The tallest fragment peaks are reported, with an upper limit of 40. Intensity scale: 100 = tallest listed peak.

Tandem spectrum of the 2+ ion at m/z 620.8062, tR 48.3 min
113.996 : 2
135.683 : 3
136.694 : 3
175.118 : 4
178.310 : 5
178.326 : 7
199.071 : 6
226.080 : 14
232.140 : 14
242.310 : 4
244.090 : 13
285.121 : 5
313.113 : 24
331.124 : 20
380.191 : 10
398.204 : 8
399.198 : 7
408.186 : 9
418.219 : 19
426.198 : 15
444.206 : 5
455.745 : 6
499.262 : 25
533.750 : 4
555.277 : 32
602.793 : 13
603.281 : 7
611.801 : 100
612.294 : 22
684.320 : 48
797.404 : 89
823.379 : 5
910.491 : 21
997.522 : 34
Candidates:
  ENSILEHWGR	99%
Modifications: none | Share of listed intensity explained: 86% | Backbone bonds with an ion: 8 of 9 | Observed mass: 1239.598 Da | Residues the ladder does not order: E1-N2
Assignments: 175.118: y1; 232.140: y2; 418.219: y3; 555.277: y4; 684.320: y5; 797.404: y6; 910.491: y7; 455.745: y7^2; 997.522: y8; 499.262: y8^2; 244.090: b2; 331.124: b3; 444.206: b4; 533.750: b9^2; 226.080: b2-H2O; 313.113: b3-H2O; 426.198: b4-H2O; 611.801: parent-H2O^2; 612.294: parent-NH3^2; 380.191: internal LEH

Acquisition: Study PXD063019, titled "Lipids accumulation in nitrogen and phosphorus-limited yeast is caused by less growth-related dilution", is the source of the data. Organisms in this study: Yarrowia lipolytica and Rhodotorula toruloides. Recorded for this sample: strain: IFO0880; material: cells; method: label-free data-dependent acquisition, Orbitrap Fusion Lumos. Enzymatic digestion was performed using trypsin. Ions fragmented via HCD.